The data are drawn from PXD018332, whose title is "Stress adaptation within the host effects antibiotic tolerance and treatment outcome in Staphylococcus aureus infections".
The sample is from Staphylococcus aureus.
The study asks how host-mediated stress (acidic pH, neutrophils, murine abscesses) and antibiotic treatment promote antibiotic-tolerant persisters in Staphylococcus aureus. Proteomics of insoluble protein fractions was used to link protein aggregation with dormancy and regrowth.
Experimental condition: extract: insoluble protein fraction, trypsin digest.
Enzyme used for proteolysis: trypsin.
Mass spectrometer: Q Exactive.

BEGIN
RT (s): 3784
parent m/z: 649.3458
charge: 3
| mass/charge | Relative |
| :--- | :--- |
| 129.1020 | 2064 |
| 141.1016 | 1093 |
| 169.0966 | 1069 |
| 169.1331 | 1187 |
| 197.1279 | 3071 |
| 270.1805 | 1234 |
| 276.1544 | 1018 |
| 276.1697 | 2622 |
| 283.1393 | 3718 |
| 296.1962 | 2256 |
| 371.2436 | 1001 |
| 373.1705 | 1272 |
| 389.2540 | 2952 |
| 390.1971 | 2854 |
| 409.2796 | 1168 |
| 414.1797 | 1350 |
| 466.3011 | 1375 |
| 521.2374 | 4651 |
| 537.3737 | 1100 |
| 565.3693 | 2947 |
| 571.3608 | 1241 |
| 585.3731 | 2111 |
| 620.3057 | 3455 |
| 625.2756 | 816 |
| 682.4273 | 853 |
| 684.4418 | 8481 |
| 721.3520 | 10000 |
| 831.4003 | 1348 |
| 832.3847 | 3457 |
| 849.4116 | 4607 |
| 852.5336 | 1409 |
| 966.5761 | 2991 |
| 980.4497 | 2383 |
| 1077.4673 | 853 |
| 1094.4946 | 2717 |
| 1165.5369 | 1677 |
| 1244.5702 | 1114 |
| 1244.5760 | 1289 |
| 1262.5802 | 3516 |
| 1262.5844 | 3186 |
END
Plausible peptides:
1) FKLPVVPANMQTVMNEK - 0.99
PTMs: none
Formula: C87H144N22O24S2
Mass error: -0.5 ppm
Matched intensity: 85%
Protein: GMP reductase (guaC, P60562)
Position in protein: 35-51
Species: Staphylococcus aureus
Measured neutral mass: 1945.016 Da
Order not shown by the fragments: F1-K2, P4-V5, E16-K17
Peak identities:
y1-H2O: 129.1020
int(PA-CO): 141.1016
int(PA): 169.0966
int(PV-CO): 169.1331
int(PV): 197.1279
y2: 276.1544
b2: 276.1697
int(PAN): 283.1393
int(PVV): 296.1962
b3-H2O: 371.2436
y3-NH3: 373.1705
b3: 389.2540
y3: 390.1971
int(LPVV): 409.2796
int(PANM): 414.1797
y4: 521.2374
b5: 585.3731
y5: 620.3057
b6: 684.4418
y6: 721.3520
y7-H2O: 831.4003
y7-NH3: 832.3847
y7: 849.4116
b8: 852.5336
b9: 966.5761
y8: 980.4497
y9-NH3: 1077.4673
y9: 1094.4946
y10: 1165.5369
y11-H2O: 1244.5760
y11: 1262.5844